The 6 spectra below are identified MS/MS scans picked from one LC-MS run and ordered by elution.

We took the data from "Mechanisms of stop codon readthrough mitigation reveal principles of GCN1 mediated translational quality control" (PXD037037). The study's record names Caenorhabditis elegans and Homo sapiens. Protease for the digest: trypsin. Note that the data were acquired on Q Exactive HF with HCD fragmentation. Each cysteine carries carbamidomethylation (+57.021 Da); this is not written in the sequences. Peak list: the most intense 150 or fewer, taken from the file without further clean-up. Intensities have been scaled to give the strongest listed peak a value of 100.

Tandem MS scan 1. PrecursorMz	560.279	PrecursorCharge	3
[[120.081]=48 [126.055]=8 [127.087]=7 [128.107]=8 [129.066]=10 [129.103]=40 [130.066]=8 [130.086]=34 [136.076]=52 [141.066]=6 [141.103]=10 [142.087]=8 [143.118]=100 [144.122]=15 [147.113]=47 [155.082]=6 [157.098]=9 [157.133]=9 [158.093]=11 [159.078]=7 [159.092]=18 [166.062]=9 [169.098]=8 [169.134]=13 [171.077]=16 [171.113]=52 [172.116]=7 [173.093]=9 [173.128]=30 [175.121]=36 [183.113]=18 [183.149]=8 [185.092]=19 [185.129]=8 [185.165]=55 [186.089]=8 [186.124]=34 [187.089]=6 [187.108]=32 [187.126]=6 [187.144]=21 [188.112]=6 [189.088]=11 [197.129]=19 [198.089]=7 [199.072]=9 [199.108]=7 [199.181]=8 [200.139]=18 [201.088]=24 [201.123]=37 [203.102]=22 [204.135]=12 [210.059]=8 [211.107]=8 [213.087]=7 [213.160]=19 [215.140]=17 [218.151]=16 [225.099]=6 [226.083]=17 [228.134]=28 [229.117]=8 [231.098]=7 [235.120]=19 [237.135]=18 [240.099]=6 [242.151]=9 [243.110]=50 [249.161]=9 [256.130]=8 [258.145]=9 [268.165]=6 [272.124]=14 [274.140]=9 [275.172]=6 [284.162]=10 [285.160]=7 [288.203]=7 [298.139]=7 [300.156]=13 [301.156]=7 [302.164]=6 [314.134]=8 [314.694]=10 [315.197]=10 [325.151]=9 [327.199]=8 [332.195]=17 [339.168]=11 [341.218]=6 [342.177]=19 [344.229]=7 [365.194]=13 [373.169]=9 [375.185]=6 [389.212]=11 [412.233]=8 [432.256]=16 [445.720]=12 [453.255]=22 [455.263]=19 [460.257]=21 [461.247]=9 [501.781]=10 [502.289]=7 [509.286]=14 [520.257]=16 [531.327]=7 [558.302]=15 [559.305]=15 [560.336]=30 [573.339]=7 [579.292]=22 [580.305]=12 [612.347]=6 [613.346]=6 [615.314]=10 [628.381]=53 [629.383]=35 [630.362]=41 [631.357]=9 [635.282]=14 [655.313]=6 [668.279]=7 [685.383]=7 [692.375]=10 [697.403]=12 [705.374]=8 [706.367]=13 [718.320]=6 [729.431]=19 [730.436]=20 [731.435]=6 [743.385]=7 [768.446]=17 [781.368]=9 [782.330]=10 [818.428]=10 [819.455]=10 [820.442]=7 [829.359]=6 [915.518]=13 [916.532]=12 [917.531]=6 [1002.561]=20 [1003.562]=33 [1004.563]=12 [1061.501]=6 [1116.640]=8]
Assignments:
185.165	a2
147.113	y1
129.103	y1-H2O
201.123	y2-NH3
130.086	y1-NH3
455.263	b4
213.160	b2
200.139	y2-H2O
332.195	y3
218.151	y2
520.257	y5
635.282	y6
782.330	y7
781.368	y14-H2O²⁺
327.199	b3
1061.501	y10-CH4SO
718.320	y7-CH4SO
Potential peptides:
  VINQVLTEM[Oxidation]DGMNAK (prob. 99%)
Chemical formula: C69H119N19O25S2
Bond coverage: 9 of 14

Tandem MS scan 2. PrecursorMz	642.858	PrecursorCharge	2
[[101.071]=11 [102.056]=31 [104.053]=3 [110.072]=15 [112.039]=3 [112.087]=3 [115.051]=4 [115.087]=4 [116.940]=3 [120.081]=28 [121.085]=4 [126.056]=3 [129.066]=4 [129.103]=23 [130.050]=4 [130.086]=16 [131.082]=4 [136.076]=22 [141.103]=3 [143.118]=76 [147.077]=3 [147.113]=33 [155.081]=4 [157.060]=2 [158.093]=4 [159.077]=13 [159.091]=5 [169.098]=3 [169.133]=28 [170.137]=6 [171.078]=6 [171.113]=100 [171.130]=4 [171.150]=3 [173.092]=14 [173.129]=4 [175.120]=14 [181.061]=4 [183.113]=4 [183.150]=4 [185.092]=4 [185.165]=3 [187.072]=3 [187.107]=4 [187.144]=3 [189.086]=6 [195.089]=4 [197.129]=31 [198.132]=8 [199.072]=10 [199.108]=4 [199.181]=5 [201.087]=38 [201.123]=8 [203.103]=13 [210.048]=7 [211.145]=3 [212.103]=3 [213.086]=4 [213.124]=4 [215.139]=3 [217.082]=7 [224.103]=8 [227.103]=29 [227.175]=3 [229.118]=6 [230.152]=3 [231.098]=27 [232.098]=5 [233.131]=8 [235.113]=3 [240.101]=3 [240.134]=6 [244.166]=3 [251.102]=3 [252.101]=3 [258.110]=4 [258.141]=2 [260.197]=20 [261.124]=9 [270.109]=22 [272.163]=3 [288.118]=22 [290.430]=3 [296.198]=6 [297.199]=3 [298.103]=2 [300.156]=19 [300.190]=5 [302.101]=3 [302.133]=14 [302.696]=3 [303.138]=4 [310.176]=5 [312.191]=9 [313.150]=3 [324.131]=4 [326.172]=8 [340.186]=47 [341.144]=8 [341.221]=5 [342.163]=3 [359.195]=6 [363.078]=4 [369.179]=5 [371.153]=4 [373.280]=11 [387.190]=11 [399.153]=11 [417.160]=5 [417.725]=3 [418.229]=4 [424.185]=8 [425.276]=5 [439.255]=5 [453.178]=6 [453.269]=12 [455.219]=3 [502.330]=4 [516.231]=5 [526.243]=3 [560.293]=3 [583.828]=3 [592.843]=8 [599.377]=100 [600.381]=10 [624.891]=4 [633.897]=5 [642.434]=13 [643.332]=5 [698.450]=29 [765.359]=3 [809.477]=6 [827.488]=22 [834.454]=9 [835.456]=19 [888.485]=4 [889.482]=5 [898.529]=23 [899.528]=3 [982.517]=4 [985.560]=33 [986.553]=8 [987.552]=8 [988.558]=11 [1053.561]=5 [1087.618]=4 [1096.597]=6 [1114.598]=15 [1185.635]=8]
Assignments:
599.377	y5
171.113	b2
143.118	a2
340.186	int. PEI
147.113	y1
985.560	y9
102.056	imm. E
698.450	y6
898.529	y8
129.103	y1-H2O
827.488	y7
270.109	int. AES-H2O
288.118	int. AES
260.197	y2
300.156	b3
130.086	y1-NH3
1114.598	y10
453.269	int. PEII
387.190	b4
373.280	y3
600.381	y5 iso1
1185.635	y11
326.172	int. EVP
809.477	y7-H2O
1096.597	y10-H2O
359.195	a4
417.160	int. ESAE
439.255	int. VPEI
369.179	b4-H2O
502.330	y4
272.163	a3
899.528	y8 iso1
Potential peptides:
  VAESAEVPEIIK (prob. 99%)
Chemical formula: C57H97N13O20
Bond coverage: 11 of 11

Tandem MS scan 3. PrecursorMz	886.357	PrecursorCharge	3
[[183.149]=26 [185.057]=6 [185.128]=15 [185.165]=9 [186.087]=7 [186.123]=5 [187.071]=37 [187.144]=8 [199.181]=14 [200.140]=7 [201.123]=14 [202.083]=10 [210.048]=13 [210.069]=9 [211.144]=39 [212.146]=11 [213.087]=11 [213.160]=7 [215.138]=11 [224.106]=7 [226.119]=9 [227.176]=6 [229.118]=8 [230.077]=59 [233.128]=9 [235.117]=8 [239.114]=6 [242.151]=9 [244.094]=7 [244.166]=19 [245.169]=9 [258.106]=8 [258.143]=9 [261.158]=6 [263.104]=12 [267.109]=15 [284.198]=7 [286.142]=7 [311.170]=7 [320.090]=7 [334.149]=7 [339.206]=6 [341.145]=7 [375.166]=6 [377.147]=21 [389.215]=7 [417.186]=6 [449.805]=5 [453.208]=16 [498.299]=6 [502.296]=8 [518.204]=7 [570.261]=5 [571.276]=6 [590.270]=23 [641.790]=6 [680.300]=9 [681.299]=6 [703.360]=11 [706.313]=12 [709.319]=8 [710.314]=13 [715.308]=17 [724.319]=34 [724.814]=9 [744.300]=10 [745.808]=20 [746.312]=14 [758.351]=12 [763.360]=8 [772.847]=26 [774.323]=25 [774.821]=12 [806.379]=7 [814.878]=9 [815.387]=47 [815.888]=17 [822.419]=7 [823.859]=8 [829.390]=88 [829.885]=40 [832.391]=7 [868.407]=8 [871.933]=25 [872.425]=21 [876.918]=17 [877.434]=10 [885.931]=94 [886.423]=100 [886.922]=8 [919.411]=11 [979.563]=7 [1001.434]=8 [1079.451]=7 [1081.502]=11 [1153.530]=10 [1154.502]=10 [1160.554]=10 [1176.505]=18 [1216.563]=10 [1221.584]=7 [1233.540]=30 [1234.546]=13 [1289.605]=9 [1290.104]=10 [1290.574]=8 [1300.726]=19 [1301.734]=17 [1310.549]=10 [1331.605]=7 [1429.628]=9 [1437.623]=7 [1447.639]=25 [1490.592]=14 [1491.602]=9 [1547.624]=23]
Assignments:
230.077	b2
1233.540	y10
774.323	y13²⁺
590.270	y4
1547.624	y13
377.147	b3
745.808	y12²⁺
1176.505	y9
453.208	y3
746.312	y12²⁺ iso1
1490.592	y12
1234.546	y10 iso1
774.821	y13²⁺ iso1
703.360	y5
919.411	y7
202.083	a2
1491.602	y12 iso1
823.859	y14²⁺
832.391	y6
320.090	int. M[Oxidation]GD
1079.451	y8
Potential peptides:
  DNFWEM[Oxidation]GDVGPCGPCSEIHYDR (prob. 99%)
Chemical formula: C112H157N31O39S3
Bond coverage: 13 of 21

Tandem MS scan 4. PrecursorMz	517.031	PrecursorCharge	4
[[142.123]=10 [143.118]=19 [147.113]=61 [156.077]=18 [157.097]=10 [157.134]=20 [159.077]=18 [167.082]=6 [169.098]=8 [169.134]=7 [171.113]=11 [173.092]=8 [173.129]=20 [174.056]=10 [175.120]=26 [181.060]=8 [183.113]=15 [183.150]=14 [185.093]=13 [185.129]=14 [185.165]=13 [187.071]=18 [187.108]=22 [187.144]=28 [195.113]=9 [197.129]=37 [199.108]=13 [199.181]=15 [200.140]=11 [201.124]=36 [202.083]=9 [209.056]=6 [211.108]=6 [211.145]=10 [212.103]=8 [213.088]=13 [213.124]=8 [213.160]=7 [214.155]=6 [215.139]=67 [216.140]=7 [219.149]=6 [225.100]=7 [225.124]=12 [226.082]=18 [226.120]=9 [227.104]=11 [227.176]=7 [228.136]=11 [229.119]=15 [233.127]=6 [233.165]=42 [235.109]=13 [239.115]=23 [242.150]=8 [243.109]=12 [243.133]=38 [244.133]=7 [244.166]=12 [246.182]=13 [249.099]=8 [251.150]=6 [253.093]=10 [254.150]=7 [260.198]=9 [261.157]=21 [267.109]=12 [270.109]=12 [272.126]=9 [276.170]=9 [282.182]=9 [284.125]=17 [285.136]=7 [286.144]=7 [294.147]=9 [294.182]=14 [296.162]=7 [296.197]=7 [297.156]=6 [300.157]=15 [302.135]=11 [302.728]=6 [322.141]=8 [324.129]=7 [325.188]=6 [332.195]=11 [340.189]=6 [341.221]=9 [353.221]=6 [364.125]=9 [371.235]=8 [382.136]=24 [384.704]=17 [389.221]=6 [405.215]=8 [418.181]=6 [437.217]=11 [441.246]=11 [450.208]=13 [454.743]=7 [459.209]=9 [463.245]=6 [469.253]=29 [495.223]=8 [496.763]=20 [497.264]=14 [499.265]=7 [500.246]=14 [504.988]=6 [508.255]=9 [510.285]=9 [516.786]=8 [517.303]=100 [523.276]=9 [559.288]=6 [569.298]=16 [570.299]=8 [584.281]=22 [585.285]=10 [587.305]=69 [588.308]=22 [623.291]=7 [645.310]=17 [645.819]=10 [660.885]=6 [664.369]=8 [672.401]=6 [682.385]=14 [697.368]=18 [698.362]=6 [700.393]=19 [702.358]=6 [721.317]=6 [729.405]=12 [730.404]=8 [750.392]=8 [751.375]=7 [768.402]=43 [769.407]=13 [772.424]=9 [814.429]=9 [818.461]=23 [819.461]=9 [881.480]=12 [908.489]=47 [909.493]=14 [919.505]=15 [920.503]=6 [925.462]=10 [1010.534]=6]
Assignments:
587.305	b5
147.113	y1
768.402	y7
469.253	y4
584.281	y5
588.308	b5 iso1
261.157	y2
496.763	y9-H2O²⁺
700.393	b6
697.368	y6
384.704	y7²⁺
569.298	b5-H2O
300.157	int. ALD
497.264	y9-H2O²⁺ iso1
682.385	b6-H2O
769.407	y7 iso1
881.480	y8
441.246	y8²⁺
437.217	int. ALDH
332.195	y3
585.285	y5 iso1
925.462	b8-NH3
814.429	b7
459.209	int. LETD
570.299	b5-H2O iso1
371.235	b3
750.392	y7-H2O
244.133	y2-NH3
751.375	y7-NH3
324.129	int. DHA
233.127	y6³⁺
353.221	b3-H2O
1010.534	y9
Potential peptides:
  KLETDINQLEIALDHANK (prob. 99%)
Chemical formula: C89H149N25O31
Bond coverage: 13 of 17

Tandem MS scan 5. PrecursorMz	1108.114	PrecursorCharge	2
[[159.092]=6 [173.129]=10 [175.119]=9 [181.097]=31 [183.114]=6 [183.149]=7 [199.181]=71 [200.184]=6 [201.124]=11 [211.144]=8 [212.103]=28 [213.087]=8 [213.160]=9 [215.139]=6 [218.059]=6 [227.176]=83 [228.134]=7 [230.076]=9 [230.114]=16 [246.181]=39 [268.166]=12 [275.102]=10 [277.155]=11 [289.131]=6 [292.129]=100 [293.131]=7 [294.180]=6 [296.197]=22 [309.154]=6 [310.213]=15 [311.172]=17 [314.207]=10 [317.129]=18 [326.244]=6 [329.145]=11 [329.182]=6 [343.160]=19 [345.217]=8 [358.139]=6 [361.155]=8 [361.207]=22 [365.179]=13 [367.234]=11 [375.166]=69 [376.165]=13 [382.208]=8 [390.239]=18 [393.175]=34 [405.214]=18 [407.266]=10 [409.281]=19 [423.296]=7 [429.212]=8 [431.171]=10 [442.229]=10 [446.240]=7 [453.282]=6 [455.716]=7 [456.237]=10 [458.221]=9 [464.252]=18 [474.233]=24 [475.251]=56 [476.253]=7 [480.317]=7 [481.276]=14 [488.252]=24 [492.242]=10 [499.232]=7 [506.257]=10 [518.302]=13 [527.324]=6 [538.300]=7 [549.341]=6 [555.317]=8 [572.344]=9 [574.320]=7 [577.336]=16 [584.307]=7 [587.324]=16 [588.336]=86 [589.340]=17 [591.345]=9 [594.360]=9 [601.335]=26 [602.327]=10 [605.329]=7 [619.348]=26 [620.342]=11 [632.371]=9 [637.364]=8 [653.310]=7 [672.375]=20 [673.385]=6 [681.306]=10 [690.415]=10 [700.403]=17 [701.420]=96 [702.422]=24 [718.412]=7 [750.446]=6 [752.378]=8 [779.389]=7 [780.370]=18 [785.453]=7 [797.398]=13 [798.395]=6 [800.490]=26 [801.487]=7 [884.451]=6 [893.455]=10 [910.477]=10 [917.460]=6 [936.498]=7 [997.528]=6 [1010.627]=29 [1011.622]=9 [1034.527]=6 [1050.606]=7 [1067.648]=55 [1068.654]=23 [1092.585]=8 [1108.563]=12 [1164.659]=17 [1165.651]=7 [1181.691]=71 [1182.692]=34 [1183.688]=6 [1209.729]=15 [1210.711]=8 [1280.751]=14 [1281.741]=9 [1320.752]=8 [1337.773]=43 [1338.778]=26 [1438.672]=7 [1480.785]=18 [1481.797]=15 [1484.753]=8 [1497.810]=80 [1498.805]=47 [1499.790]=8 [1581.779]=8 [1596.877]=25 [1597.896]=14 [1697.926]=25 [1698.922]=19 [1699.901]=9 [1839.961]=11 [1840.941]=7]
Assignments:
292.129	int. YQ
701.420	y6
588.336	y5
227.176	b2
1497.810	y14
1181.691	y11
199.181	a2
375.166	int. YQT-H2O
475.251	y4
1067.648	y10
1498.805	y14 iso1
1337.773	y13
246.181	y2
393.175	int. YQT
1182.692	y11 iso1
1010.627	y9
212.103	int. QT-H2O
601.335	b5-H2O
1338.778	y13 iso1
619.348	b5
800.490	y7
1697.926	y16
1596.877	y15
702.422	y6 iso1
1068.654	y10 iso1
361.207	y3
1698.922	y16 iso1
343.160	int. LND
390.239	b3
317.129	int. VCG
405.214	int. IYQ
1480.785	y14-NH3
589.340	y5 iso1
1164.659	y11-NH3
700.403	b6-H2O
311.172	int. QTV-H2O
230.114	int. QT
310.213	int. PLV
1481.797	y14-NH3 iso1
1280.751	y12
518.302	b4
376.165	int. YQT-H2O iso1
268.166	int. GPL
201.124	int. TV
277.155	int. IY
367.234	int. GPLV
329.145	int. NDV
431.171	int. CGVN
506.257	int. IYQT
173.129	int. TV-CO
492.242	int. YQTV
690.415	a6
442.229	int. LNDV
591.345	y11²⁺
1011.622	y9 iso1
632.371	y12-NH3²⁺
213.160	int. LV
458.221	y4-NH3
230.076	int. ND
211.144	int. PL
1320.752	y13-NH3
361.155	int. TVC
382.208	int. NGPL
718.412	b6
293.131	int. YQ iso1
476.253	y4 iso1
183.149	int. PL-CO
423.296	int. PLVI
801.487	y7 iso1
228.134	int. LN
200.184	a2 iso1
218.059	int. CG
917.460	b8-H2O
329.182	int. QTV
183.114	int. TV-H2O
1183.688	y11 iso2
326.244	int. LVI
1034.527	b9
Potential peptides:
  LIYQTVCGVNGPLVILNDVK (prob. 99%)
Chemical formula: C100H167N25O29S
Bond coverage: 16 of 19

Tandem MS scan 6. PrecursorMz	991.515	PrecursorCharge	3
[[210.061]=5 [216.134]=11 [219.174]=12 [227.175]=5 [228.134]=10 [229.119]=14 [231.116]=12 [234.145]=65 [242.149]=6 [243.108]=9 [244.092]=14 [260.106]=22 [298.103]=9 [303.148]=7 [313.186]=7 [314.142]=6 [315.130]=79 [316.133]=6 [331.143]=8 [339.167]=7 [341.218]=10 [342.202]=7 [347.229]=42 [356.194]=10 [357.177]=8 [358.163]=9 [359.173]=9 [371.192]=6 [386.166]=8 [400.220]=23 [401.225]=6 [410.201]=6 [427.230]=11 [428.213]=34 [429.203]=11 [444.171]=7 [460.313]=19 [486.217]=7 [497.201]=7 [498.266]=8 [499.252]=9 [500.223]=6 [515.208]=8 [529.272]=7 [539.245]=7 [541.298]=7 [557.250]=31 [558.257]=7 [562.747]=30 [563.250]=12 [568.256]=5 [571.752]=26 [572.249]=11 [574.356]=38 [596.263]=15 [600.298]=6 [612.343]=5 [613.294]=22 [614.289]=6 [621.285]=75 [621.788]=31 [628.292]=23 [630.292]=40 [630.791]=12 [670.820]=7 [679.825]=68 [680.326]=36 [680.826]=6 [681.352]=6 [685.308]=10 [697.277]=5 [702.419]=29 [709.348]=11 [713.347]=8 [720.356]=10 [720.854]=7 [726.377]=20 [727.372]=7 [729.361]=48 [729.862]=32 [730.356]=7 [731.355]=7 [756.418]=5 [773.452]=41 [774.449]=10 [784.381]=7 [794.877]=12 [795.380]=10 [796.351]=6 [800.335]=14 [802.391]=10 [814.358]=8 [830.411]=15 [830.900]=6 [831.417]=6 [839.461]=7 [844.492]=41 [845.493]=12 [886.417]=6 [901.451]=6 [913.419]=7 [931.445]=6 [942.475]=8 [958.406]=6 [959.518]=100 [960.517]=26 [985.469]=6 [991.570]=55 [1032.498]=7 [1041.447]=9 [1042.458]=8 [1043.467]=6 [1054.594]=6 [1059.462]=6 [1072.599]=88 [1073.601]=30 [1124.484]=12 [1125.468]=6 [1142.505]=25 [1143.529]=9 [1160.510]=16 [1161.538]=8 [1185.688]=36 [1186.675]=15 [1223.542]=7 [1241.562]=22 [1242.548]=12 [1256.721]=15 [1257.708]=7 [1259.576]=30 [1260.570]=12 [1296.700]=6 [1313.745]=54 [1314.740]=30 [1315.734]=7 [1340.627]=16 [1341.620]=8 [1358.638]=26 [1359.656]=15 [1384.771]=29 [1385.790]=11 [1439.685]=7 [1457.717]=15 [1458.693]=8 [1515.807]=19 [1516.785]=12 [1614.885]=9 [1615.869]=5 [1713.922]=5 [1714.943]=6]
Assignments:
959.518	y9
1072.599	y10
315.130	b3
234.145	y2
1313.745	y13
347.229	y3
773.452	y7
844.492	y8
574.356	y5
1185.688	y11
428.213	b4
557.250	b5
1073.601	y10 iso1
1314.740	y13 iso1
1259.576	b13
702.419	y6
1384.771	y14
1358.638	b14
960.517	y9 iso1
1142.505	b12-H2O
400.220	a4
628.292	b6
260.106	int. MAG
1241.562	b13-H2O
460.313	y4
1515.807	y15
1340.627	b14-H2O
1160.510	b12
1457.717	b15
1256.721	y12
229.119	int. DI
800.335	b8
244.092	int. QD
1260.570	b13 iso1
1242.548	b13-NH3
845.493	y8 iso1
231.116	int. VM
427.230	int. AQNL
216.134	y2-H2O
685.308	b7
356.194	int. QNL
228.134	int. NL
774.449	y7 iso1
341.218	int. NLL
298.103	b3-NH3
1041.447	b11-H2O
358.163	int. DIE
1614.885	y16
243.108	int. QN
359.173	int. VMAG
386.166	int. DAAQ
357.177	int. QDI
1042.458	b11-H2O iso1
1341.620	b14-H2O iso1
331.143	int. MAGA
313.186	int. AGAL
539.245	b5-H2O
558.257	b5 iso1
1315.734	y13 iso2
486.217	int. QDIE
1439.685	b15-H2O
342.202	int. LLD
401.225	a4 iso1
242.149	int. GAL
410.201	b4-H2O
1296.700	y13-NH3
958.406	b10
1054.594	y10-H2O
371.192	int. IEAG
1059.462	b11
1043.467	b11-H2O iso2
316.133	b3 iso1
600.298	a6
227.175	int. LL
756.418	y7-NH3
Potential peptides:
  AQDIEAGDGTTTVVVMAGALLDAAQNLLSK (prob. 99%)
Chemical formula: C126H214N34O46S
Bond coverage: 25 of 29